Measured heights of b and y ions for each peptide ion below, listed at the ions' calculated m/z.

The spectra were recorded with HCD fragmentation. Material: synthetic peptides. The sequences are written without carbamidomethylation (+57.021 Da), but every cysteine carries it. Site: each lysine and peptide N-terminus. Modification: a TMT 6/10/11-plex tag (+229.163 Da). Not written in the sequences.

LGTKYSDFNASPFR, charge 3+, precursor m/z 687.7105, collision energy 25
175.119 (150) "y1"
343.254 (90) "b1"
419.240 (40) "y3"
429.794 (80) "b4^2"
506.272 (20) "y4"
511.326 (70) "b5^2"
554.842 (60) "b6^2"
577.309 (50) "y5"
612.355 (999) "b7^2"
685.890 (60) "b8^2"
691.352 (30) "y6"
742.911 (100) "b9^2"
778.430 (150) "b10^2"
780.904 (30) "y11^2"
821.946 (360) "b11^2"
831.428 (20) "y12^2"
838.421 (480) "y7"
859.939 (180) "y13^2"
944.006 (200) "b13^2"
1040.480 (30) "y9"
1203.543 (30) "y10"

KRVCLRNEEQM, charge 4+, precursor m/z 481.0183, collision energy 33
150.058 (285) "y1"
248.515 (16) "b2^3"
278.117 (16) "y2"
334.881 (16) "b4^3"
372.268 (16) "b2^2"
424.609 (48) "b6^3"
462.624 (32) "b7^3"
505.638 (238) "b8^3"
548.652 (999) "b9^3"
591.338 (714) "b10^3"

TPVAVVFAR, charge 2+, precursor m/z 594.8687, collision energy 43
175.119 (999) "y1"
246.156 (140) "y2"
331.218 (809) "b1"
393.224 (130) "y3"
492.293 (100) "y4"
527.339 (150) "b3"
591.361 (60) "y5"
598.376 (509) "b4"
662.398 (140) "y6"
697.445 (360) "b5"
761.467 (70) "y7"
796.513 (140) "b6"
858.520 (529) "y8"
943.581 (20) "b7"